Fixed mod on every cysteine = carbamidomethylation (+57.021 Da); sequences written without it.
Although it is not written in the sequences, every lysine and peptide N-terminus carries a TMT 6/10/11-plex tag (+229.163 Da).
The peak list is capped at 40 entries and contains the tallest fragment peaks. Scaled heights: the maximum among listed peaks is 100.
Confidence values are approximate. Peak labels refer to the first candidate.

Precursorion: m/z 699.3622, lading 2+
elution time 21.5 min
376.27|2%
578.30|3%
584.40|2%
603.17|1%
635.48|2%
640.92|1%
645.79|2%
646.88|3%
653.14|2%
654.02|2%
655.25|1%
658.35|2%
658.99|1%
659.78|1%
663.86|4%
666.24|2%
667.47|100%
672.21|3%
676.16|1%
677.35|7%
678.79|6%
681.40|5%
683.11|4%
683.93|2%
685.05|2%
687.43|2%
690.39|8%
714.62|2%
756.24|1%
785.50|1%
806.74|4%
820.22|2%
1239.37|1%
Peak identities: y3 (578.30) | a4 (677.35) | prec-H2O++ (690.39)
Ranked matches:
#1 EQM(ox)ADMAK - 0.90
Formula: C52[13C]8H102N12[15N]2O19S2
Calculated monoisotopic mass: 1396.7096 Da
Error: +0.2 ppm
Intensity explained: 10%
Protein match: Msx2-interacting protein (SPEN, Q96T58)
Location: 1318-1325
Neutral mass: 1396.710 Da
Order not fixed by the main ion series: E1-D5, M6-K8

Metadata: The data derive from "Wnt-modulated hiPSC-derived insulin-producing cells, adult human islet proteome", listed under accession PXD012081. Sample species: Homo sapiens. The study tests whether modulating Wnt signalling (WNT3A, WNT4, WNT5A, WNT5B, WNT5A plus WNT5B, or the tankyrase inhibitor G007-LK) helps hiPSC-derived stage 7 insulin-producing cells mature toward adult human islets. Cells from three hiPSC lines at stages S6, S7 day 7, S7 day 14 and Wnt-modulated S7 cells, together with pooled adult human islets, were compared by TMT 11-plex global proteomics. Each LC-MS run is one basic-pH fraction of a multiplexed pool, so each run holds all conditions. Sample details: run type: fraction series; material: hiPSC-derived pancreatic endocrine cells and adult pancreatic islets (mixed in TMT pool); extract: basic pH reversed-phase peptide fraction. The digest was prepared with trypsin. Acquisition details: instrument Orbitrap Fusion, fragmentation CID. Fragment masses are of low resolution, good to about 0.5 m/z.